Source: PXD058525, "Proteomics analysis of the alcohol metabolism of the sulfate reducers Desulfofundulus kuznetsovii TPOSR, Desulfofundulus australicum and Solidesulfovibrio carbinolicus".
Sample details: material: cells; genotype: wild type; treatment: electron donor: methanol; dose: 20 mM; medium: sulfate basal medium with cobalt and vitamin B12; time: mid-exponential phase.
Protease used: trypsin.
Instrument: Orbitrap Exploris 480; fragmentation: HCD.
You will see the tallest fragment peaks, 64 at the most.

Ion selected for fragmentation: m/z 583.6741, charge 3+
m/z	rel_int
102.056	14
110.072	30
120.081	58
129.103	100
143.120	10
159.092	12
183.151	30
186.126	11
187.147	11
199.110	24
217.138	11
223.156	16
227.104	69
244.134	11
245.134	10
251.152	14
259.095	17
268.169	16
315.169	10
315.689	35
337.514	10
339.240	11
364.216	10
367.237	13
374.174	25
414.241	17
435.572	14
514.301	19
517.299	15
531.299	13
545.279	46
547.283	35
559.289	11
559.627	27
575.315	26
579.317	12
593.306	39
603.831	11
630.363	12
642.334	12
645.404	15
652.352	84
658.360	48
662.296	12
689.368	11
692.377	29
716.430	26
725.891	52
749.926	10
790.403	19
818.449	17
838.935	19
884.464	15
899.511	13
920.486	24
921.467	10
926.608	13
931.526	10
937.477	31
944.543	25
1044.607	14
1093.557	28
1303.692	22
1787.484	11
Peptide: HLINDVLDLAKLEAGK
Posterior probability: 0.99
Mods: none
Formula: C78H133N21O24
Calculated monoisotopic mass: 1747.9832 Da
Bonds covered: 8 of 15
From protein: histidine kinase (C3Y92_10030, A0A4P6HKR5)
Position in protein: 402-417
Peak annotations:
517.299: y5
645.404: y6
716.430: y7
944.543: y9
749.926: y14^2
251.152: b2
593.306: b5
692.377: b6
920.486: b8
129.103: y1-H2O
186.126: y2-H2O
223.156: a2
102.056: imm(E)
110.072: imm(H)